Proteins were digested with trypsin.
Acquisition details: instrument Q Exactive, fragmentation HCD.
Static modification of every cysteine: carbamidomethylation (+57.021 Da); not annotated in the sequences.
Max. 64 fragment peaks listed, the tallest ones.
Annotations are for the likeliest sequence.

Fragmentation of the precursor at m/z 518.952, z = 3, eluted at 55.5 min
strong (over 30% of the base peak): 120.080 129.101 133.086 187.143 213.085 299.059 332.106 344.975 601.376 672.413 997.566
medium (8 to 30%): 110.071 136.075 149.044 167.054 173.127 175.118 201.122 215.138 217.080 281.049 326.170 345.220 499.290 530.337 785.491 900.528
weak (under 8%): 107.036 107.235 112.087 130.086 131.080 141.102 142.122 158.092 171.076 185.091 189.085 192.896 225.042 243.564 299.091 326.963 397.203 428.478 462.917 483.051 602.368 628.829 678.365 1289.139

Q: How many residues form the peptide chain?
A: 15 amino acid residues.

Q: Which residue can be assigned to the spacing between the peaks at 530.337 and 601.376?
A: The match is alanine (A): gap 71.039, residue mass 71.037.

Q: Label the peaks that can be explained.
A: y1+ (175.12), y3+ (345.22), y5+ (530.34), y6+ (601.38), y7+ (672.41), y8+ (785.49), y9+ (900.53), y10+ (997.57), y10++ (499.29), b2+ (215.14), y1-NH3+ (158.09), a2+ (187.14), int(DIP) (326.17), int(TDD) (332.11), int(PDLA) (397.20), imm R-NH3 (112.09)

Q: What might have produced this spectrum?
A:
* ITDDIPDLAAGKLGR (confidence 0.99)

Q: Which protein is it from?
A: Adenosine deaminase 2 (add2, Q9X7T2), residues 236 to 250.